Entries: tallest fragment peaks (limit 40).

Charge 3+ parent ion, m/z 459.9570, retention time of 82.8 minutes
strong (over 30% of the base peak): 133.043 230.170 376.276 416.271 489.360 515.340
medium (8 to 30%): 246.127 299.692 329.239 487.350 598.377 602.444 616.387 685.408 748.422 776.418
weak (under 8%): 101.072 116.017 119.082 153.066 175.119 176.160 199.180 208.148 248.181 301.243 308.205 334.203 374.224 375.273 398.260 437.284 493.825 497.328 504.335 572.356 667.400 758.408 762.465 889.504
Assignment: (tmt)-VSVTC(cam)LIK(tmt)
Match confidence: 99%
PTMs: a TMT 6/10/11-plex tag on the N-terminus, carbamidomethylation on C5 and a TMT 6/10/11-plex tag on K8 | Chemical formula: C56[13C]8H114N12[15N]2O16S | Share of listed intensity explained: 79% | Bond coverage: 7 of 7 | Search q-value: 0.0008 | Observed mass: 1376.849 Da | Residues the ladder does not order: none
Peaks accounted for:
| m/z | ion |
|---|---|
| 133.04 | C(cam) immonium |
| 230.17 | tag ion |
| 301.24 | a1 |
| 329.24 | b1 |
| 376.28 | y1 |
| 398.26 | b2-H2O |
| 416.27 | b2 |
| 489.36 | y2 |
| 497.33 | b3-H2O |
| 515.34 | b3 |
| 598.38 | b4-H2O |
| 602.44 | y3 |
| 616.39 | b4 |
| 748.42 | a5 |
| 758.41 | b5-H2O |
| 776.42 | b5 |
| 889.50 | b6 |

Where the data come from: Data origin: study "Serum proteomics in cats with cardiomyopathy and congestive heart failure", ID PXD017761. Species sampled: Felis catus. The sample: material: serum. The proteins underwent trypsin digestion. The mass spectrometer used for acquisition was Q Exactive.